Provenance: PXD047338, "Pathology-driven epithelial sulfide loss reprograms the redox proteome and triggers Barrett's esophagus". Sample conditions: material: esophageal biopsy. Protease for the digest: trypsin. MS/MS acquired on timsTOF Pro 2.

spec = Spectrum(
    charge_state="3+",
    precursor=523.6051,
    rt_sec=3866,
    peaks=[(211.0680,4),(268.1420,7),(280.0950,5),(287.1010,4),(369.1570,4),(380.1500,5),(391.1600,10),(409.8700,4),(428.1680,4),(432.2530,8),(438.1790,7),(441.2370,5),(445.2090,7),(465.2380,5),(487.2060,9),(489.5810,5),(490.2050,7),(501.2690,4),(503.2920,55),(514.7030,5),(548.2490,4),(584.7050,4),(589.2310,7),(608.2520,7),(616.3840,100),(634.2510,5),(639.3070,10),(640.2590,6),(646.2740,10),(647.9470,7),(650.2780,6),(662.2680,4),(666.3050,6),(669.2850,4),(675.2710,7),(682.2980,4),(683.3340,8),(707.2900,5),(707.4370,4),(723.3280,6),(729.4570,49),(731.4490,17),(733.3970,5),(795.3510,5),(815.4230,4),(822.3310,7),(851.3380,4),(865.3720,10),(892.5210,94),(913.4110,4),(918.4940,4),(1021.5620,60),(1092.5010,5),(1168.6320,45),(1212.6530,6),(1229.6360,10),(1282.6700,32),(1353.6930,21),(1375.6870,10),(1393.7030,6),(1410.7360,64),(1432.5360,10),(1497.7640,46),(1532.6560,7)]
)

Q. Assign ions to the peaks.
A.
m/z 432.25: y3 +EKR
m/z 503.29: y4 +A
m/z 616.38: y5 +I
m/z 729.46: y6 +I
m/z 892.52: y7 +Y
m/z 1021.56: y8 +E
m/z 1168.63: y9 +F
m/z 1282.67: y10 +N
m/z 1353.69: y11 +A
m/z 1410.74: y12 +G
m/z 1497.76: y13 +S
m/z 548.25: b6
m/z 1393.70: y12-NH3
m/z 822.33: b8-H2O
m/z 391.16: int(NFE)

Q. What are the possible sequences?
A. ASGANFEYIIAEKR
Confidence: 99%

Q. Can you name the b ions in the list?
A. b6.

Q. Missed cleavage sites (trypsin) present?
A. n = 1; after K13.

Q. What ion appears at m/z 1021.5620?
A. m/z 1021.5620 is labelled y8, which refers to the last 8 residues (EYIIAEKR), charge 1+.